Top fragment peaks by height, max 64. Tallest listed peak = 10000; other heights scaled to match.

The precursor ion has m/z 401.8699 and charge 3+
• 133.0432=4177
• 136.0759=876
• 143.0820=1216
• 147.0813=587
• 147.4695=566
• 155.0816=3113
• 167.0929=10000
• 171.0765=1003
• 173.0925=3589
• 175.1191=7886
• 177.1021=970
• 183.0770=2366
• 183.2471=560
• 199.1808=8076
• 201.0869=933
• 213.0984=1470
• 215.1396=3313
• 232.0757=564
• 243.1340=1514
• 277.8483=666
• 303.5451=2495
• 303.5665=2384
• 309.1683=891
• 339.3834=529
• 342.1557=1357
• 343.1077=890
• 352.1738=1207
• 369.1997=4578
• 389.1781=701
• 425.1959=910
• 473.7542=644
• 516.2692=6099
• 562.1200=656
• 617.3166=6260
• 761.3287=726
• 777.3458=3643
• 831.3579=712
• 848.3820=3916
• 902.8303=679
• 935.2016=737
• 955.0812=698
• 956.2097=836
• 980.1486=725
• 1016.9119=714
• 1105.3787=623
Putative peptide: LLEAC[Carbamidomethyl]TFH[Carbamidomethyl]R [90%]
Modified residues: carbamidomethylation on C5 and carbamidomethylation on H8
Elemental formula: C52H82N16O15S
Theoretical neutral mass: 1202.5866 Da
Bond coverage: 6 of 8
Peaks accounted for:
• 133.0432=4177 C(cam) immonium
• 136.0759=876 unknown
• 143.0820=1216 unknown
• 147.0813=587 unknown
• 147.4695=566 unknown
• 155.0816=3113 unknown
• 167.0929=10000 unknown
• 171.0765=1003 unknown
• 173.0925=3589 internal EA-CO
• 175.1191=7886 y1
• 177.1021=970 unknown
• 183.0770=2366 internal EA-H2O
• 183.2471=560 unknown
• 199.1808=8076 a2
• 201.0869=933 internal EA
• 213.0984=1470 unknown
• 215.1396=3313 internal LE-CO
• 232.0757=564 internal AC[Carbamidomethyl]
• 243.1340=1514 internal LE
• 277.8483=666 unknown
• 303.5451=2495 unknown
• 303.5665=2384 unknown
• 309.1683=891 unknown
• 339.3834=529 unknown
• 342.1557=1357 internal FH[Carbamidomethyl]
• 343.1077=890 unknown
• 352.1738=1207 y2-NH3
• 369.1997=4578 y2
• 389.1781=701 y5^2
• 425.1959=910 unknown
• 473.7542=644 unknown
• 516.2692=6099 y3
• 562.1200=656 unknown
• 617.3166=6260 y4
• 761.3287=726 unknown
• 777.3458=3643 y5
• 831.3579=712 y6-NH3
• 848.3820=3916 y6
• 902.8303=679 unknown
• 935.2016=737 unknown
• 955.0812=698 unknown
• 956.2097=836 unknown
• 980.1486=725 unknown
• 1016.9119=714 unknown
• 1105.3787=623 unknown

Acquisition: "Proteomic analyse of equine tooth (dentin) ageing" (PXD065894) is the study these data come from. The biological source of the sample is Equus caballus. Sample conditions: material: dentin. The peptides come from proteins digested with trypsin. Recorded on Q Exactive HF.